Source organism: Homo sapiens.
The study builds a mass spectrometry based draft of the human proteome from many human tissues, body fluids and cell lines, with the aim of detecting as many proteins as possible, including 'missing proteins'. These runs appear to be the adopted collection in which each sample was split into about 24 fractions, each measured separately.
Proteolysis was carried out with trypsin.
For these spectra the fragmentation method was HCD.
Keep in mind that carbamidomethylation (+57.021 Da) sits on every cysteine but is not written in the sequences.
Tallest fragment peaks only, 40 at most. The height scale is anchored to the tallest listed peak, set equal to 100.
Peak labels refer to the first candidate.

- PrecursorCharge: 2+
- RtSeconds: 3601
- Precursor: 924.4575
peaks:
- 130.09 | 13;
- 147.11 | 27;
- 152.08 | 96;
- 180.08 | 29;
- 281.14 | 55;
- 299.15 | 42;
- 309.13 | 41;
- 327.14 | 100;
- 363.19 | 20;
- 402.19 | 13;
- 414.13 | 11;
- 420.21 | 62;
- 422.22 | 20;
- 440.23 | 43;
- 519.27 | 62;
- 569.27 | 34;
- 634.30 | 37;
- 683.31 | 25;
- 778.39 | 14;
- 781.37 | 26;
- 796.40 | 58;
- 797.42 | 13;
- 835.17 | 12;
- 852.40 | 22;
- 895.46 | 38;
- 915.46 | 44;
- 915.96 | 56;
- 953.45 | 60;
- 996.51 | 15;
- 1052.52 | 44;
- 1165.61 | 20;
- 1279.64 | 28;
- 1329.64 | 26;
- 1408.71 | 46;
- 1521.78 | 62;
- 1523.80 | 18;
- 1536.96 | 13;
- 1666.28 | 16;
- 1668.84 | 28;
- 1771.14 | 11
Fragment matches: y1-NH3 at 130.09, y1 at 147.11, a1 at 152.08, b1 at 180.08, a2 at 299.15, b2-H2O at 309.13, b2 at 327.14, y3 at 363.19, y4-H2O at 402.19, y4 at 420.21, b3-H2O at 422.22, b3 at 440.23, y5 at 519.27, b4 at 569.27, y6 at 634.30, b5 at 683.31, b6-H2O at 778.39, y7 at 781.37, b6 at 796.40, y8 at 852.40, b7 at 895.46, precursor-H2O(2+) at 915.46, precursor-NH3(2+) at 915.96, y9 at 953.45, b8 at 996.51, y10 at 1052.52, y11 at 1165.61, y12 at 1279.64, b11 at 1329.64, y13 at 1408.71, y14 at 1521.78, y15 at 1668.84
Peptide: [Acetyl]-HFLENLVTAFDVGSEK
Confidence in the match: 99%
PTMs: acetylation on the N-terminus
Explained intensity: 89%
Bonds covered: 14 of 15
Organism: Homo sapiens
Precursor neutral mass: 1846.900 Da
Residues the ladder does not order: S14-E15